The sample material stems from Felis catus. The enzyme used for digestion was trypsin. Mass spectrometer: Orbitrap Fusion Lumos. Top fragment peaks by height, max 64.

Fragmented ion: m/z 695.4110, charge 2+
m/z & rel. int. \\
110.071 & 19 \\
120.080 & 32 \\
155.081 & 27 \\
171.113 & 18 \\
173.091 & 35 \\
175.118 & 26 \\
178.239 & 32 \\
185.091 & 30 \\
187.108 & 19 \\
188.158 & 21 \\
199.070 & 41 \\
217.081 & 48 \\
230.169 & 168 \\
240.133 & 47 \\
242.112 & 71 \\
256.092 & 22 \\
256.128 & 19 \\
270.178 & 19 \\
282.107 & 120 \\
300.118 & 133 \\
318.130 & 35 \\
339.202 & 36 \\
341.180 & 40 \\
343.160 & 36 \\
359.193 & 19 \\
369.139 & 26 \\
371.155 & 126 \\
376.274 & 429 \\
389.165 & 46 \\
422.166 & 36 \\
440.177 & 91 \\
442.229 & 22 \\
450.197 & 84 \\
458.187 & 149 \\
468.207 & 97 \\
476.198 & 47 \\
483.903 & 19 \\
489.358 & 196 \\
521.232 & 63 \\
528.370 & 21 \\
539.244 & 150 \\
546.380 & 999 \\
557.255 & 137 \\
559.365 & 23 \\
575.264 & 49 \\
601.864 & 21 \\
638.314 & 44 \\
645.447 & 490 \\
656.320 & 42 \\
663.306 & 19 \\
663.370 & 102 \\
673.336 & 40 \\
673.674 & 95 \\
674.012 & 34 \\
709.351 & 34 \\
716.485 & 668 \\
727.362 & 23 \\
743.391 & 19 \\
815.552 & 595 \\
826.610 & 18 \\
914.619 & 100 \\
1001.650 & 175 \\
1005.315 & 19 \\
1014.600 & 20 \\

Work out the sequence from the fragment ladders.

The uncharged mass of the precursor at m/z 695.4110 (2+) is 1388.807 Da.

With water plus a proton (19.018) as the starting point, the y ladder from the C-terminus reads:
y1 376.274: +357.256 = K(+229.16)
y2 489.358: +113.084 = L/I
y3 546.380: +57.022 = G
y4 645.447: +99.067 = V
y5 716.485: +71.038 = A
y6 815.552: +99.067 = V
y7 914.619: +99.067 = V
y8 1001.650: +87.031 = S
Interval from the last y ion to the full peptide (MH+): 388.16 = unidentified residues

Reading from the N-terminal end, the b series starts at a proton (1.007):
b2 217.081: +216.074 = possibly D + T, or E + S (order not shown)
b3 318.130: +101.049 = T
b4 389.165: +71.035 = A
b5 476.198: +87.033 = S
b6 575.264: +99.066 = V

These singly charged ions give only part of the sequence: {216.074}TASVVAVGLK(+229.16). Leu and Ile weigh the same, so both are written L.

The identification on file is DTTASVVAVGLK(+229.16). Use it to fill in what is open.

Gap 216.074 -> DT (216.075)
Peptide mass: 1388.808 Da (calculated).

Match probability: 99%
Fragment ions: 155.081 = internal TA-H2O; 171.113 = internal VA; 173.091 = internal TA; 187.108 = internal SV; 199.070 = b(2)-H2O; 217.081 = b(2); 230.169 = intact tag; 270.178 = internal VVA; 300.118 = b(3)-H2O; 318.130 = b(3); 359.193 = internal TASV; 371.155 = b(4)-H2O; 376.274 = y(1); 389.165 = b(4); 458.187 = b(5)-H2O; 476.198 = b(5); 489.358 = y(2); 528.370 = y(3)-H2O; 546.380 = y(3); 557.255 = b(6)-H2O; 575.264 = b(6); 645.447 = y(4); 656.320 = b(7)-H2O; 716.485 = y(5); 727.362 = b(8)-H2O; 815.552 = y(6); 914.619 = y(7); 1001.650 = y(8)